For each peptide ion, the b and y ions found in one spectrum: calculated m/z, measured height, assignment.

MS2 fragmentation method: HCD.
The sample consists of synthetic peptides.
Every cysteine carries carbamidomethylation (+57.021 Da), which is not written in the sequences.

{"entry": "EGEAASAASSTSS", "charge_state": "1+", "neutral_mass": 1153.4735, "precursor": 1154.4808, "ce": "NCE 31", "productMz": [187.071, 316.114, 381.162, 387.151, 458.188, 545.220, 616.257, 687.294, 774.326], "height": [44, 43, 36, 54, 100, 56, 98, 98, 33], "ion": ["b2", "b3", "y4", "b4", "b5", "b6", "b7", "b8", "b9"]}

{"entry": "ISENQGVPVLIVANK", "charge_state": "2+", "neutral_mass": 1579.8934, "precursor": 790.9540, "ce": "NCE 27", "productMz": [147.113, 201.123, 261.156, 330.166, 332.193, 431.261, 444.209, 544.345, 572.267, 629.289, 657.429, 728.357, 756.498, 853.551, 924.479, 952.619, 1009.640, 1037.563, 1137.699, 1150.647, 1251.742, 1380.785], "height": [1, 4, 5, 2, 14, 21, 6, 7, 8, 2, 8, 9, 1, 100, 1, 7, 35, 2, 7, 1, 5, 1], "ion": ["y1", "b2", "y2", "b3", "y3", "y4", "b4", "y5", "b5", "b6", "y6", "b7", "y7", "y8", "b9", "y9", "y10", "b10", "y11", "b11", "y12", "y13"]}

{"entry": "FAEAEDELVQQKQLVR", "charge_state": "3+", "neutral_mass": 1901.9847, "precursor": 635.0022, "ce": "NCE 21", "productMz": [219.113, 348.155, 419.193, 450.275, 499.809, 515.330, 548.235, 620.872, 678.386, 742.907, 778.426, 842.947, 878.465, 899.542], "height": [39, 12, 5, 3, 3, 1, 2, 5, 15, 26, 46, 100, 26, 1], "ion": ["b2", "b3", "b4", "y7++", "y8++", "y4", "b5", "y10++", "y11++", "y12++", "y13++", "y14++", "y15++", "y7"]}

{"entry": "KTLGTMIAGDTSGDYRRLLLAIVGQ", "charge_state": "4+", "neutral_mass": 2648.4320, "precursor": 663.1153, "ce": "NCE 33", "productMz": [147.076, 204.098, 230.150, 303.166, 343.234, 400.255, 501.303, 632.344, 651.406, 737.430, 745.404, 780.946, 783.098, 807.437, 816.121, 816.465, 831.470, 835.128, 841.120, 888.984, 917.495, 953.013, 988.513, 1009.555, 1082.083, 1117.602], "height": [31, 30, 8, 6, 4, 2, 15, 76, 13, 4, 82, 10, 88, 10, 58, 98, 21, 100, 4, 14, 68, 68, 6, 6, 5, 7], "ion": ["y1", "y2", "b2", "y3", "b3", "b4", "b5", "b6", "y11++", "y13++", "b21+++", "y14++", "b22+++", "y23+++", "b23+++", "b8", "y15++", "b24+++", "y24+++", "y16++", "y17++", "y18++", "b10", "y19++", "b20++", "b21++"]}

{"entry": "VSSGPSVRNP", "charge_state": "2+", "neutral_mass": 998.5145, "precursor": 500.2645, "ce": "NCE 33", "productMz": [187.108, 331.161, 335.188, 363.698, 386.215, 407.214, 450.730, 485.283, 572.315, 669.368, 726.389, 813.421, 900.453], "height": [30, 2, 74, 14, 26, 3, 2, 16, 46, 74, 62, 100, 68], "ion": ["b2", "b4", "y6++", "y7++", "y3", "y8++", "y9++", "y4", "y5", "y6", "y7", "y8", "y9"]}